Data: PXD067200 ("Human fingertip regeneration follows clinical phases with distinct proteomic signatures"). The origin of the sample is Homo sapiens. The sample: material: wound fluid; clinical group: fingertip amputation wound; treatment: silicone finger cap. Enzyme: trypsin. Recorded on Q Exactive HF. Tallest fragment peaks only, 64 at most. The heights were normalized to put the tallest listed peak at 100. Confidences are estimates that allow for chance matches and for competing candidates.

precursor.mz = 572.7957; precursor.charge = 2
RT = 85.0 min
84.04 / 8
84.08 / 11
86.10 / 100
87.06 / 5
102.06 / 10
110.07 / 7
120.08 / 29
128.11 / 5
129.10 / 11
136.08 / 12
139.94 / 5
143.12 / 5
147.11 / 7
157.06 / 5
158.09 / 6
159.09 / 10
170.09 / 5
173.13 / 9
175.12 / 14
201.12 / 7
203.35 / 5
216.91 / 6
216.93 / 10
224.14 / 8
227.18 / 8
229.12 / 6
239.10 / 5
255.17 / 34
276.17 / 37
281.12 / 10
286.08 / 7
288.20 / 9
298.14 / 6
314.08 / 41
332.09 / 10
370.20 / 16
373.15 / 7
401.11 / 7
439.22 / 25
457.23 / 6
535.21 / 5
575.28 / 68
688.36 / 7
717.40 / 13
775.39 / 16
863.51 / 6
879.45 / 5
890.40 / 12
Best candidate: [Formyl]-LLDSLPSDTR
Reliability: 0.90
Mods: formylation on the N-terminus
Formula: C48H81N13O19
Calculated monoisotopic mass: 1143.5772 Da
Precursor mass error: -0.3 ppm
Bonds covered: 6 of 9
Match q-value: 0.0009
Source protein: Plasma protease C1 inhibitor (SERPING1, P05155)
Protein positions: 277-286
Observed mass: 1143.577 Da
Order not shown by the fragments: L1-L2, P6-D8
Fragment matches:
m/z 86.10: imm L/I
m/z 158.09: y1-NH3
m/z 173.13: int. SL-CO
m/z 175.12: y1
m/z 201.12: int. SL
m/z 227.18: a2
m/z 229.12: int. LD
m/z 255.17: b2
m/z 276.17: y2
m/z 370.20: b3
m/z 439.22: b4-H2O
m/z 457.23: b4
m/z 575.28: y5
m/z 688.36: y6
m/z 775.39: y7
m/z 890.40: y8